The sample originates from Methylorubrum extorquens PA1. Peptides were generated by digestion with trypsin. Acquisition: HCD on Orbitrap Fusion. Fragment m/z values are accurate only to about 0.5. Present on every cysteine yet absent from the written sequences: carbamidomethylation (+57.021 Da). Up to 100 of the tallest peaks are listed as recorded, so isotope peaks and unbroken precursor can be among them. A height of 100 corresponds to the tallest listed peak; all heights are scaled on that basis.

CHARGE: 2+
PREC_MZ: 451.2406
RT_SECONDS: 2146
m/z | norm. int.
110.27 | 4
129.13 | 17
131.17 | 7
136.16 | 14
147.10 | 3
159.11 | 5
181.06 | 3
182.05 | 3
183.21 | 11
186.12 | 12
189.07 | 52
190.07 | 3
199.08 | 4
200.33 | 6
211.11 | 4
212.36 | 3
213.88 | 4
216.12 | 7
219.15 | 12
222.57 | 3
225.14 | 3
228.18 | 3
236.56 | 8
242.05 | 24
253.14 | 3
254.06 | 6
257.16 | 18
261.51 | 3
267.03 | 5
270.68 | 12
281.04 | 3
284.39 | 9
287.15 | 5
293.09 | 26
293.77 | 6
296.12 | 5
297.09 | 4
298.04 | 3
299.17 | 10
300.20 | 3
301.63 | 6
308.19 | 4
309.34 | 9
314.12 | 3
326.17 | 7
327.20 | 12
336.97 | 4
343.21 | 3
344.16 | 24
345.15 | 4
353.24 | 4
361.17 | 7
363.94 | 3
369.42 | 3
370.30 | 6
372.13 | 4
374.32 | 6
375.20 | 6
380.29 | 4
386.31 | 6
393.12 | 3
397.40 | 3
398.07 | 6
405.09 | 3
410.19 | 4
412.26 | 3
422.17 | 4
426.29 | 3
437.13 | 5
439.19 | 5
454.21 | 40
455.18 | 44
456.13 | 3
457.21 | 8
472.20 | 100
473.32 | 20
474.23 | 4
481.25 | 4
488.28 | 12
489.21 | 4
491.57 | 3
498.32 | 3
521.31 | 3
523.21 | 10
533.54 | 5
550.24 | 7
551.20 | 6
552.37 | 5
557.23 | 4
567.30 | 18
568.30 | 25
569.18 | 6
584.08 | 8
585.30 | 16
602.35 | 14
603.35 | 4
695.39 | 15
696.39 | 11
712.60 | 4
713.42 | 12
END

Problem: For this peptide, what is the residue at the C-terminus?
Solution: The residue is alanine (A).

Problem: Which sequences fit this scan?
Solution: QSAGQLQVA
Estimated probability: 0.99

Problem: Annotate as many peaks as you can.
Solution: 189.07 -> y2, 199.08 -> b2-NH3, 216.12 -> b2, 287.15 -> b3, 299.17 -> y3-H2O, 326.17 -> b4-H2O, 327.20 -> b4-NH3, 344.16 -> b4, 454.21 -> b5-H2O, 455.18 -> b5-NH3, 456.13 -> b5-NH3 iso1, 472.20 -> b5, 473.32 -> b5 iso1, 567.30 -> b6-H2O, 568.30 -> b6-NH3, 569.18 -> b6-NH3 iso1, 585.30 -> b6, 695.39 -> b7-H2O, 713.42 -> b7

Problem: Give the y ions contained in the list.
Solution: y2.